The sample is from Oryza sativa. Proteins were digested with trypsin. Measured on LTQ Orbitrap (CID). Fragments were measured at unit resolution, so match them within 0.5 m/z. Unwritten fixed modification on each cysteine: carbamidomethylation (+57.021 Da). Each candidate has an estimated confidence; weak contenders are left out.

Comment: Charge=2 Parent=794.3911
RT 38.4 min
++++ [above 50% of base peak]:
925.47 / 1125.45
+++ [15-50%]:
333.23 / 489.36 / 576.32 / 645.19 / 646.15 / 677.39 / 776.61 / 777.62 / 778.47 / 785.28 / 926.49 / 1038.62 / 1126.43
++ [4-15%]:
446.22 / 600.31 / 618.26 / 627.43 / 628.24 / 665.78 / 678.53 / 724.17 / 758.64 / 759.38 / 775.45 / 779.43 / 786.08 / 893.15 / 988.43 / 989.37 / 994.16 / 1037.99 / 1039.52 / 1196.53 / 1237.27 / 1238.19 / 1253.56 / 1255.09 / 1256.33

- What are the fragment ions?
  y3 = 333.23, b5-NH3 = 446.22, y5 = 489.36, y6 = 576.32, y13-H2O²⁺ = 618.26, y13²⁺ = 627.43, b7-H2O = 645.19, y7 = 677.39, y7 iso1 = 678.53, y8 = 778.47, y8 iso1 = 779.43, prec-H2O²⁺ = 785.28, y9 = 925.47, y9 iso1 = 926.49, y10 = 1038.62, y10 iso1 = 1039.52, y11 = 1125.45, y11 iso1 = 1126.43, y12 = 1196.53, y13 = 1253.56

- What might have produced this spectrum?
  YGNGASIFTTSGVSAR, 99%